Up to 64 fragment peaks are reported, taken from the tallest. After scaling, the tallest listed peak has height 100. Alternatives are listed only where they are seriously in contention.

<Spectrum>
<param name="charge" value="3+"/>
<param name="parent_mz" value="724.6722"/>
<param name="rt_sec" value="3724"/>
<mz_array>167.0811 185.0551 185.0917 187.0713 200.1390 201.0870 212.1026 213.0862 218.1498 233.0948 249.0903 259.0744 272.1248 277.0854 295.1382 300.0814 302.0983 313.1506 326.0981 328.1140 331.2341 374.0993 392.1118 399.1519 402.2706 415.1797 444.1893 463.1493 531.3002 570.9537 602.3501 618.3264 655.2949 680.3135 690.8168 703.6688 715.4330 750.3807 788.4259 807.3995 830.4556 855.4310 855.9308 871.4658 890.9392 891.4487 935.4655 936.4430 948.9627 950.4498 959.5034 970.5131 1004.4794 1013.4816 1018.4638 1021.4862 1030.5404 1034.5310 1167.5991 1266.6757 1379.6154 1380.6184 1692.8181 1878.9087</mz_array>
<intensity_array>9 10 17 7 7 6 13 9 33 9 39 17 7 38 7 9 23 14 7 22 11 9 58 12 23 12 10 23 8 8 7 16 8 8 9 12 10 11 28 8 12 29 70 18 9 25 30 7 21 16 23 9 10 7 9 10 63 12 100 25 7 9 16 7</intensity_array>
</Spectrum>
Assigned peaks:
| m/z | ion |
|---|---|
| 200.1390 | y2-H2O |
| 201.0870 | internal AE |
| 212.1026 | internal PN |
| 213.0862 | b2-CH4SO |
| 218.1498 | y2 |
| 233.0948 | internal TM |
| 249.0903 | a2 |
| 259.0744 | b2-H2O |
| 272.1248 | internal AEA |
| 277.0854 | b2 |
| 295.1382 | internal PNT-H2O |
| 313.1506 | internal PNT |
| 328.1140 | b3-CH4SO |
| 331.2341 | y3 |
| 374.0993 | b3-H2O |
| 392.1118 | b3 |
| 399.1519 | b4-CH4SO |
| 402.2706 | y4 |
| 444.1893 | internal PNTM |
| 463.1493 | b4 |
| 602.3501 | y6 |
| 680.3135 | internal PNTMVH |
| 715.4330 | y7 |
| 830.4556 | y8 |
| 855.4310 | y16²⁺ |
| 890.9392 | y17²⁺ |
| 959.5034 | y9 |
| 1030.5404 | y10 |
| 1167.5991 | y11 |
| 1266.6757 | y12 |
| 1692.8181 | y16-NH3 |
Hits:
- M(+15.99)EDAPNTMVHAEDLAEALAK: firm
PTMs: oxidation on M1; Molecular formula: C90H146N24O34S2; Monoisotopic mass: 2170.9875 Da; Explained intensity: 59%; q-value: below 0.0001; Species: Sordaria macrospora; Precursor neutral mass: 2170.995 Da; Stretches of unproven order: M1-E2, P5-M8, A15-E16, A19-K20
Likely also present: DADLVM(+15.99)GLSGEAVR [z=2] - b2 187.0713, b3 302.0983, b4 415.1797, y8 788.4259, y9 935.4655, y10 1034.5310

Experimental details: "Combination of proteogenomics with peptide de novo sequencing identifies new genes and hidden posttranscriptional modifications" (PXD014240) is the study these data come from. Organism: Sordaria macrospora. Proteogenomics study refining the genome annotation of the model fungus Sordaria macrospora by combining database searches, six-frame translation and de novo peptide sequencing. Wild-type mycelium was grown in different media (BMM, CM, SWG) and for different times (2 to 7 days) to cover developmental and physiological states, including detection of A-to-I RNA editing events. Sample details: strain: R19027 (wild type); genotype: wild type; genome: PRJNA391581; material: mycelium; time: 7 days; medium: BMM liquid medium; method: trypsin digestion, pH 8. The digesting enzyme was trypsin.